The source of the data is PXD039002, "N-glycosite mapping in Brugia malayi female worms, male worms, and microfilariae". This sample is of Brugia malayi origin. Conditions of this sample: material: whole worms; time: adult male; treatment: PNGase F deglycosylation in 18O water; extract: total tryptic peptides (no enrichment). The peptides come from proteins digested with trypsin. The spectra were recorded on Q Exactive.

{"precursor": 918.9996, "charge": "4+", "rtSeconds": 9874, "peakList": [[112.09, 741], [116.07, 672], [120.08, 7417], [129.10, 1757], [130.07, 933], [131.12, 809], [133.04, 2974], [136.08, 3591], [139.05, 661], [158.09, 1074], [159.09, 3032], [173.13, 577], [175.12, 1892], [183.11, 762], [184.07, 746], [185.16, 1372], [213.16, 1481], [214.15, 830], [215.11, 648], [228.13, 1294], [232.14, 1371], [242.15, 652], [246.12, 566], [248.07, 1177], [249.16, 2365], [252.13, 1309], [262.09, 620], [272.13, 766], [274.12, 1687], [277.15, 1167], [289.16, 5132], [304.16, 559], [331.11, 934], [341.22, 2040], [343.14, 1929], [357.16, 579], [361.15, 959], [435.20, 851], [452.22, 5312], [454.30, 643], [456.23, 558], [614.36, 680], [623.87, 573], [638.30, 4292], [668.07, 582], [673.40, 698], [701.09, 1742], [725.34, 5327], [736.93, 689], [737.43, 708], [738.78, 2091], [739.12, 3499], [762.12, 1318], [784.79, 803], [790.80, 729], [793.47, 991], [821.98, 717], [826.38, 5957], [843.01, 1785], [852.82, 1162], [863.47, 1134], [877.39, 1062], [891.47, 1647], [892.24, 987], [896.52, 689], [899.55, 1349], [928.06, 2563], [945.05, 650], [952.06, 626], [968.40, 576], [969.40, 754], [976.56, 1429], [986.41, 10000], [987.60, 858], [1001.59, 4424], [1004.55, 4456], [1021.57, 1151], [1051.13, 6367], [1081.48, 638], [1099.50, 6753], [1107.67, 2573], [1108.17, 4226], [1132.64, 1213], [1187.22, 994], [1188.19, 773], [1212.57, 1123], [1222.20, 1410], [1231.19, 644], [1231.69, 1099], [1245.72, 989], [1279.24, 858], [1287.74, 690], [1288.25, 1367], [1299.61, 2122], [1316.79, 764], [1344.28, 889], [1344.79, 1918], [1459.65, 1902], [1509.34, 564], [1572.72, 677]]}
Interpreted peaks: 112.09: imm(R-NH3) | 120.08: imm(F) | 133.04: imm(C(cam)) | 136.08: imm(Y) | 158.09: y1-NH3 | 159.09: imm(W) | 175.12: y1 | 185.16: IV-CO internal | 213.16: IV internal | 214.15: QI-CO internal | 215.11: y2-NH3 | 228.13: VQ internal | 232.14: y2 | 242.15: QI internal | 246.12: IC[+57.0215]-CO internal | 248.07: C[+57.0215]S internal | 249.16: a2 | 262.09: C[+57.0215]T internal | 272.13: y3-NH3 | 274.12: IC[+57.0215] internal | 277.15: b2 | 289.16: y3 | 304.16: GFV internal | 341.22: IVQ internal | 343.14: IC[+57.0215]S-H2O internal | 361.15: IC[+57.0215]S internal | 435.20: y4-NH3 | 452.22: y4 | 454.30: IVQI internal | 614.36: b11-H2O++ | 638.30: y5 | 668.07: b18+++ | 701.09: b19+++ | 725.34: y6 | 736.93: b13++ | 737.43: b13++ isotope | 738.78: b20+++ | 739.12: b20+++ isotope | 793.47: b14++ | 826.38: y7 | 843.01: b15++ | 863.47: a8 | 891.47: b8 | 896.52: b24+++ | 899.55: b16++ | 928.06: b17++ | 968.40: y8-H2O | 976.56: a9 | 986.41: y8 | 1001.59: b18++ | 1004.55: b9 | 1051.13: b19++ | 1081.48: y9-H2O | 1099.50: y9 | 1107.67: b20++ | 1108.17: b20++ isotope | 1132.64: b10 | 1212.57: y10 | 1222.20: b22-H2O++ | 1231.19: b22++ | 1231.69: b22++ isotope | 1245.72: b11 | 1279.24: b23-NH3++ | 1287.74: b23++ | 1288.25: b23++ isotope | 1299.61: y11 | 1344.28: b24++ | 1344.79: b12 | 1459.65: y12 | 1509.34: b27-H2O++ | 1572.72: y13
Ranked matches:
* YLSSNRGIIKIVQIVLGFVIC[+57.0215]SLLC[+57.0215]TSWYGGR (99%)
Modified residues: carbamidomethylation on C21 and carbamidomethylation on C25
Calculated monoisotopic mass: 3671.9684 Da
Share of listed intensity explained: 86%
Bonds covered: 25 of 31
Protein match: Bm5121 (Bm5121, A0A0I9N4X4)
Organism: Brugia malayi
Order not shown by the fragments: Y1-L2, S3-I8